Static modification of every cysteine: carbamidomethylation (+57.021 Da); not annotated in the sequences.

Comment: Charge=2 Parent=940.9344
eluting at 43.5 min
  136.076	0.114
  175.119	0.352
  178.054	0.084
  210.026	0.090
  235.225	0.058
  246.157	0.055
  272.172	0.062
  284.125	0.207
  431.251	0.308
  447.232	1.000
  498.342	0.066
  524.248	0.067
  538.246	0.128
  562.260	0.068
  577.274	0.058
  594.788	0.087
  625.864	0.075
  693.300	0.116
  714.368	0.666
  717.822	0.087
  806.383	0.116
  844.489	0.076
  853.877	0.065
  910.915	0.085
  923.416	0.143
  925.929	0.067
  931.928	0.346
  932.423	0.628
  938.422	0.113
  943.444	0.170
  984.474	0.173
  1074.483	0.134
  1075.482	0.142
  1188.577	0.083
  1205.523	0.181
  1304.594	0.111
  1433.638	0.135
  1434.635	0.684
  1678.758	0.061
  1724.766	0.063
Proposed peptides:
1. GSFREVMMHIMDSNAR (0.99)
Formula: C77H125N25O24S3; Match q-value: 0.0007; From protein: Plastocyanin-like domain-containing protein (NITINOP_0723, A0A0S4KVS0); Order not shown by the fragments: G1-R4, S13-N14
Peak annotations: 175.119 is y1 | 246.157 is y2 | 447.232 is y4 | 538.246 is b9(2+) | 562.260 is y5 | 577.274 is b5 | 594.788 is b10(2+) | 693.300 is y6 | 717.822 is b12(2+) | 806.383 is y7 | 853.877 is b15(2+) | 931.928 is parent-H2O(2+) | 932.423 is parent-NH3(2+) | 938.422 is b8 | 943.444 is y8 | 1074.483 is y9 | 1075.482 is b9 | 1188.577 is b10 | 1205.523 is y10 | 1304.594 is y11 | 1433.638 is y12 | 1434.635 is b12

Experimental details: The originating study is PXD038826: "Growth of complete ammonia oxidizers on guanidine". The sample was prepared from Candidatus Nitrospira inopinata. Digested with trypsin. Instrument: Q Exactive HF; fragmentation: HCD.